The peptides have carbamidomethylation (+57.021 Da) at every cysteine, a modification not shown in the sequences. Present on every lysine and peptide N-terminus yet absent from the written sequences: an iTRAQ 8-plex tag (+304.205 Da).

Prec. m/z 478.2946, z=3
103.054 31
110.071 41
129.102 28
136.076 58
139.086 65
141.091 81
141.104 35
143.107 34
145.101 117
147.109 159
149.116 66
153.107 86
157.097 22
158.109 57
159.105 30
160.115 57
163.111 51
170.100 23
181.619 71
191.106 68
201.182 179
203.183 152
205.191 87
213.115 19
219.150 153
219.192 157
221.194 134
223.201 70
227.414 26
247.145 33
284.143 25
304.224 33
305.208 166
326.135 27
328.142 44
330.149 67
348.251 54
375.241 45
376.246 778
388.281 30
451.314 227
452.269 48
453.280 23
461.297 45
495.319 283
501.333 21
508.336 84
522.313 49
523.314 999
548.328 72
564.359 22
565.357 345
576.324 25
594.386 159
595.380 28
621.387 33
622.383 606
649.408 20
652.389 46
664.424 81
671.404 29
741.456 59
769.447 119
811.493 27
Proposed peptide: AFVFVNK - 99%
Precursor error: -5.6 ppm | Share of listed intensity explained: 58% | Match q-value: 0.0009
Explained peaks:
103.054 31 (unassigned)
110.071 41 (unassigned)
129.102 28 (unassigned)
136.076 58 (unassigned)
139.086 65 (unassigned)
141.091 81 (unassigned)
141.104 35 (unassigned)
143.107 34 (unassigned)
145.101 117 (unassigned)
147.109 159 (unassigned)
149.116 66 (unassigned)
153.107 86 (unassigned)
157.097 22 (unassigned)
158.109 57 (unassigned)
159.105 30 (unassigned)
160.115 57 (unassigned)
163.111 51 (unassigned)
170.100 23 (unassigned)
181.619 71 (unassigned)
191.106 68 (unassigned)
201.182 179 (unassigned)
203.183 152 (unassigned)
205.191 87 (unassigned)
213.115 19 (unassigned)
219.150 153 (unassigned)
219.192 157 (unassigned)
221.194 134 (unassigned)
223.201 70 (unassigned)
227.414 26 (unassigned)
247.145 33 (unassigned)
284.143 25 (unassigned)
304.224 33 (unassigned)
305.208 166 (cleaved tag)
326.135 27 (unassigned)
328.142 44 (unassigned)
330.149 67 (unassigned)
348.251 54 (a1)
375.241 45 (unassigned)
376.246 778 (b1)
388.281 30 (unassigned)
451.314 227 (y1)
452.269 48 (unassigned)
453.280 23 (unassigned)
461.297 45 (unassigned)
495.319 283 (a2)
501.333 21 (unassigned)
508.336 84 (unassigned)
522.313 49 (unassigned)
523.314 999 (b2)
548.328 72 (y2-NH3)
564.359 22 (unassigned)
565.357 345 (y2)
576.324 25 (unassigned)
594.386 159 (a3)
595.380 28 (unassigned)
621.387 33 (unassigned)
622.383 606 (b3)
649.408 20 (unassigned)
652.389 46 (unassigned)
664.424 81 (y3)
671.404 29 (unassigned)
741.456 59 (a4)
769.447 119 (b4)
811.493 27 (y4)

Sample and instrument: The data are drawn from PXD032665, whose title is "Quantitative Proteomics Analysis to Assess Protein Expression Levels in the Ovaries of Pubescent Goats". Taxonomy: Capra hircus. Recorded for this sample: strain: Anhui white goat; material: ovary; itraq mix: prepubertal and pubertal ovaries. Proteins were digested with trypsin. Acquisition was done on Q Exactive HF.